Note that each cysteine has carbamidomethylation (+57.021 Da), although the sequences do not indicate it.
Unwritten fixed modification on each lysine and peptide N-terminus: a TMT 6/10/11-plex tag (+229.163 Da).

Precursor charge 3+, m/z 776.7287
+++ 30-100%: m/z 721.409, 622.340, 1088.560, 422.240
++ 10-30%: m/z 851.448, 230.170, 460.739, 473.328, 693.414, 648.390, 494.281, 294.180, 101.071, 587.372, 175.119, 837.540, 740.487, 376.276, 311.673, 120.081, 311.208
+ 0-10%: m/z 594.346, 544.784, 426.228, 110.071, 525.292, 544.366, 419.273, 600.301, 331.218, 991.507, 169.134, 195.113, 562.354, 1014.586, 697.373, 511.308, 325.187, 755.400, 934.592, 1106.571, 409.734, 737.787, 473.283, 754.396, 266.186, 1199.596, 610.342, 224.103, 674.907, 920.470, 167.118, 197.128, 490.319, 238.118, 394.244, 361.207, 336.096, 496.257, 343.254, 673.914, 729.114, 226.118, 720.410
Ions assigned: 175.119 y1 +R, 473.283 y4 +NAL, 610.342 y5 +H, 697.373 y6 +S, 754.396 y7 +G, 851.448 y8 +P, 426.228 y8++, 331.218 b1 +T, 494.281 b2 +Y, 622.340 b3 +Q, 721.409 b4 +V, 1014.586 b7 +PPV, 920.470 y9-H3PO4, 460.739 y9-H3PO4++, 991.507 y10-H3PO4, 496.257 y10-H3PO4++, 1088.560 y11-H3PO4, 544.784 y11-H3PO4++, 755.400 y15-H3PO4++, 594.346 a3, 693.414 a4, 167.118 int. PP-CO, 169.134 int. VP-CO, 195.113 int. PP, 197.128 int. VP, 226.118 int. QP, 294.180 int. VPP, 325.187 int. QVP, 336.096 int. PAS(+79.97), 422.240 int. QVPP, 101.071 immonium Q, 110.071 immonium H, 230.170 cleaved tag
Peptide call: TYQVPPVQPAS(+79.97)PGSHNALR (prob. 0.99)
Modified residues: phosphorylation on S11 | Molecular formula: C97[13C]4H160N28[15N]O32P | Monoisotopic mass: 2327.1626 Da | Bond coverage: 11 of 18 | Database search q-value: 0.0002 | Source protein: WD repeat-containing protein 7 (Wdr7, Q9ERH3) | Protein's organism: Rattus norvegicus | Precursor neutral mass: 2327.164 Da | Order not fixed by the main ion series: P5-V7, Q8-S11, N16-L18

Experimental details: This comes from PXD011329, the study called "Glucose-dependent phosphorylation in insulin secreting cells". The sample was prepared from Rattus norvegicus. The sample: strain: INS-1E; material: cell lysate; medium: Krebs-Ringer bicarbonate HEPES buffer; extract: TiO2 phosphopeptide-enriched; multiplexed conditions: high glucose 16.7 mM and low glucose 2.5 mM at 5, 30 and 60 min. The digestion used trypsin. Spectra were acquired on LTQ Orbitrap Elite.